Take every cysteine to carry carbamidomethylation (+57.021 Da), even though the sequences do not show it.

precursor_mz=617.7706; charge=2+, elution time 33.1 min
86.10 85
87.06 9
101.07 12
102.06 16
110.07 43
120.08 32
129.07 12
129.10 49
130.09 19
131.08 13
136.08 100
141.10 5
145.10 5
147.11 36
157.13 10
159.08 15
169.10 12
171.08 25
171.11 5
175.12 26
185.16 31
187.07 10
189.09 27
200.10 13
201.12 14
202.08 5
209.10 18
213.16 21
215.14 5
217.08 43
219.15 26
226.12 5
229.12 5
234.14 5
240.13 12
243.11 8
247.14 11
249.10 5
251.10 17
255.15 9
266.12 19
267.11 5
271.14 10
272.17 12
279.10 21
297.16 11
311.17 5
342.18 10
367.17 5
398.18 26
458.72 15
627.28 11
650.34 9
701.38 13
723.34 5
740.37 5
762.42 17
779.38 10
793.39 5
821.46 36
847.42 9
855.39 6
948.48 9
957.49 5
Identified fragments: immonium L/I = 86.10 | immonium N = 87.06 | immonium Q = 101.07 | immonium H = 110.07 | immonium Y = 136.08 | a2 = 189.09 | b2 = 217.08 | y2-H2O = 243.11 | int. TQH = 367.17 | y3 = 398.18 | y5 = 627.28 | y6-NH3 = 723.34 | y6 = 740.37 | y7 = 855.39
Putative peptide: TDYDLTQHQN (prob. 85%) or anything else (prob. 15%)
PTMs: none; Error: +0.4 ppm; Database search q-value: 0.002; Precursor neutral mass: 1233.527 Da; Termini: one end was not made by the enzyme

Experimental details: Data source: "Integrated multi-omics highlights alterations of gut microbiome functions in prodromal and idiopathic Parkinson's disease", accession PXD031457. Experimental condition: organism: human gut metagenome; material: feces. Proteolysis was carried out with trypsin. Mass spectrometer used: Q Exactive HF.